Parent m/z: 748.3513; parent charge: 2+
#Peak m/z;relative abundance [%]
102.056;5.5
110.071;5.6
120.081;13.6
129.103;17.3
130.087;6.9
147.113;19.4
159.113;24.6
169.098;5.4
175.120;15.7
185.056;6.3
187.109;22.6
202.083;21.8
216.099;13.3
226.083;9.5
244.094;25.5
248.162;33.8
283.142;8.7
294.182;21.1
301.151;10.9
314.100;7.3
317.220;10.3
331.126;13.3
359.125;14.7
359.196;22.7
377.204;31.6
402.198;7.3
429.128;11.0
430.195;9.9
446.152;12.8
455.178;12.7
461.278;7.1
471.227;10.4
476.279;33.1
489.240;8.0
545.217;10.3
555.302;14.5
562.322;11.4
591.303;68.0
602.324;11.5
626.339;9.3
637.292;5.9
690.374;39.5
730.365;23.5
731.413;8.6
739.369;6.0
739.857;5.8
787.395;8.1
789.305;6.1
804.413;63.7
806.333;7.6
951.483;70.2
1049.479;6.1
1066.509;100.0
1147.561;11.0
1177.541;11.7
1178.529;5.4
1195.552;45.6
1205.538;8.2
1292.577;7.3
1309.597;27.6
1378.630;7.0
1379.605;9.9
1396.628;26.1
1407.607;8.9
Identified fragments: 147.113 [y1 +K]; 248.162 [y2 +T]; 377.204 [y3 +E]; 476.279 [y4 +V]; 591.303 [y5 +D]; 690.374 [y6 +V]; 804.413 [y7 +N]; 951.483 [y8 +F]; 1066.509 [y9 +D]; 1195.552 [y10 +E]; 1309.597 [y11 +N]; 1396.628 [y12 +S]; 187.109 [b2 +VS]; 301.151 [b3 +N]; 430.195 [b4 +E]; 545.217 [b5 +D]; 806.333 [b7 +FN]; 129.103 [y1-H2O]; 130.087 [y1-NH3]; 359.196 [y3-H2O]; 1049.479 [y9-NH3]; 1177.541 [y10-H2O]; 1178.529 [y10-NH3]; 1292.577 [y11-NH3]; 1378.630 [y12-H2O]; 1379.605 [y12-NH3]; 169.098 [b2-H2O]; 283.142 [b3-H2O]; 789.305 [b7-NH3]; 159.113 [a2]; 402.198 [a4]; 202.083 [internal-SN]; 216.099 [internal-NE-CO]; 226.083 [internal-NE-H2O]; 244.094 [internal-NE]; 331.126 [internal-SNE]; 446.152 [internal-SNED]; 102.056 [imm(E)]; 120.081 [imm(F)]
Candidates, best first: {"VSNEDFNVDVETK": "99%"}
PTMs: none
Chemical formula: C63H98N16O26
Intensity explained: 77%
Backbone bonds with an ion: 12 of 12
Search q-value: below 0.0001
Organism: Methanococcus maripaludis
Order not shown by the fragments: none

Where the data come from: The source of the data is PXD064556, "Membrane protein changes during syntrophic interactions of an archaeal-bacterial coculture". The study's record names Nitratidesulfovibrio vulgaris str. Hildenborough and Methanococcus maripaludis S2. The protease used was trypsin. Fragment spectra were generated by HCD and measured on Orbitrap Exploris 480.